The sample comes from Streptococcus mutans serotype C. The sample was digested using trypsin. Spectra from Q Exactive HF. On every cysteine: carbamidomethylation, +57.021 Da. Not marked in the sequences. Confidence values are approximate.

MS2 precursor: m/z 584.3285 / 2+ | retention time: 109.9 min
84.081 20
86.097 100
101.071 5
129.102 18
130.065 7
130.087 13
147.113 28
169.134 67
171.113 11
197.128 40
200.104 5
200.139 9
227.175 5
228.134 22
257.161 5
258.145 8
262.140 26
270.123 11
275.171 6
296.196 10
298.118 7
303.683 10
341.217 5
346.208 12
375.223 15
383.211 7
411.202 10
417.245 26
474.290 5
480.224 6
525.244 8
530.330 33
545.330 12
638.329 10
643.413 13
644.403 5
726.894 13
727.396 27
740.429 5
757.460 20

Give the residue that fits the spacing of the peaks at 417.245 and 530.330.
A difference of 113.085 is observed; it matches leucine or isoleucine (L/I), residue mass 113.084.

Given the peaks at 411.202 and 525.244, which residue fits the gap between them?
Difference 114.042, in line with asparagine (N) (residue mass 114.043).

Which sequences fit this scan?
(pyro)-QWINIIAAQK
Confidence: secure
Other contenders: none

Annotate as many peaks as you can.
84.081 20 imm K-17
86.097 100 imm L/I
101.071 5 imm Q
129.102 18 y1-18
130.065 7 ?
130.087 13 y1-17
147.113 28 y1
169.134 67 ?
171.113 11 ?
197.128 40 ?
200.104 5 int. AQ
200.139 9 int. IN-28
227.175 5 int. II
228.134 22 int. IN
257.161 5 y2-18
258.145 8 y2-17
262.140 26 ?
270.123 11 a2
275.171 6 y2
296.196 10 ?
298.118 7 b2
303.683 10 ?
341.217 5 int. INI
346.208 12 y3
375.223 15 ?
383.211 7 a3
411.202 10 b3
417.245 26 y4
474.290 5 ?
480.224 6 ?
525.244 8 b4
530.330 33 y5
545.330 12 ?
638.329 10 b5
643.413 13 y6
644.403 5 ?
726.894 13 ?
727.396 27 ?
740.429 5 y7-17
757.460 20 y7

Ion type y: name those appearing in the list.
y1, y2, y3, y4, y5, y6 and y7.